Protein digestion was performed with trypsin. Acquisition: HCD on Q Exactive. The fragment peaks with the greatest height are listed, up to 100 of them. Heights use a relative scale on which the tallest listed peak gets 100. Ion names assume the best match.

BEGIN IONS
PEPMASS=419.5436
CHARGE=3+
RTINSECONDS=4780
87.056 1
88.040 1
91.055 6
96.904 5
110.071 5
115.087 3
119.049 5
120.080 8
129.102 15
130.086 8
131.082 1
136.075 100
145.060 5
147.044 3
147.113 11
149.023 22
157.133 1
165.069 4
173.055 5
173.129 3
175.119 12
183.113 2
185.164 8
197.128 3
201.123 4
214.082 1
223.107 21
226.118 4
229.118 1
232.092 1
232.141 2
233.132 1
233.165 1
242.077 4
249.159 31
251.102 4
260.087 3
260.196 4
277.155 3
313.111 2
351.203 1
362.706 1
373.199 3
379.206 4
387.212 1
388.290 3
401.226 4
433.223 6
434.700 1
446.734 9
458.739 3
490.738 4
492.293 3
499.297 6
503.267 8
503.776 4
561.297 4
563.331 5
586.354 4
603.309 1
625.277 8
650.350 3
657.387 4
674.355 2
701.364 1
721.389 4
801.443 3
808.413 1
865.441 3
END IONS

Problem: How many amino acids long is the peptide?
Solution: Length: 11 residues.

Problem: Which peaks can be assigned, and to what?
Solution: y(1) +K at 147.113 | y(2) +L at 260.196 | y(3) +K at 388.290 | y(5) +M[Oxidation]D at 650.350 | y(6) +A at 721.389 | y(7) +S at 808.413 | y(8) +G at 865.441 | y(8)²⁺ at 433.223 | y(9)²⁺ +D at 490.738 | b(2) +YL at 277.155 | y(1)-H2O at 129.102 | y(1)-NH3 at 130.086 | y(5)-CH4SO at 586.354 | y(6)-CH4SO at 657.387 | y(8)-CH4SO at 801.443 | y(8)-CH4SO²⁺ at 401.226 | y(9)-CH4SO²⁺ at 458.739 | a(2) at 249.159 | internal-GS at 145.060 | internal-DG at 173.055 | internal-LD-CO at 201.123 | internal-LD at 229.118 | internal-DGS-H2O at 242.077 | internal-DGS at 260.087 | Imm-D at 88.040 | Imm-Y at 136.075

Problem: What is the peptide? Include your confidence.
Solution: YLDGSAM[Oxidation]DKLK [confident, 99%]

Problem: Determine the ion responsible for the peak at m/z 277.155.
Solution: Peak m/z 277.155 -> b(2): the first 2 residues (YL), charge 1+.

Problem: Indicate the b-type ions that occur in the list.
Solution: b2.

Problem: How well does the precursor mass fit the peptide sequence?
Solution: The calculated value is m/z 419.5446, and the resulting error is -2.3 ppm.

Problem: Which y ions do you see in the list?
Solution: y1, y2, y3, y5, y6, y7, y8 and y9.